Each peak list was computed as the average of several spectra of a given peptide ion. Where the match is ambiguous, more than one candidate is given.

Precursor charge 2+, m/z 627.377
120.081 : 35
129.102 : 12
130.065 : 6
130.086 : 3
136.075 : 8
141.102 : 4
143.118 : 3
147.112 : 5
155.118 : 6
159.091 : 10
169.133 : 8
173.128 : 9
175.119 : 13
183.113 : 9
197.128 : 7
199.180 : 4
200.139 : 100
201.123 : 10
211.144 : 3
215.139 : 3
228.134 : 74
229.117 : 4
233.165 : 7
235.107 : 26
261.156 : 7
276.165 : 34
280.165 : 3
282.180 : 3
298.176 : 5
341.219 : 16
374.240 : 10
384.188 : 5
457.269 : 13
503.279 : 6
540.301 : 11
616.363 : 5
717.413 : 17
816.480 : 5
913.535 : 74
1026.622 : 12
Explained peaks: 200.139 (a2), 228.134 (b2), 913.535 (y9), 717.413 (y7), 341.219 (b3), 457.269 (y9++), 129.102 (y1-H2O), 1026.622 (y10), 540.301 (internal PVTLE), 201.123 (internal VT), 374.240 (y4), 183.113 (internal VT-H2O), 173.128 (internal VT-CO), 169.133 (internal PV-CO), 197.128 (internal PV), 261.156 (y3), 503.279 (y5), 816.480 (y8), 298.176 (internal PVT), 616.363 (y6), 147.112 (y1), 215.139 (internal TL), 130.086 (y1-NH3), 211.144 (internal IP), 280.165 (internal PVT-H2O)
Possible sequences:
1. NIIPVTLELGGK (confidence 99%)
Formula: C57H100N14O17
Calculated mass: 1252.7391 Da
Share of listed intensity explained: 72%
Source protein: Aldehyde dehydrogenase B (aldB, P37685)
Protein's organism: Escherichia coli

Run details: The sample comes from Escherichia coli. Note that fragmentation was by HCD.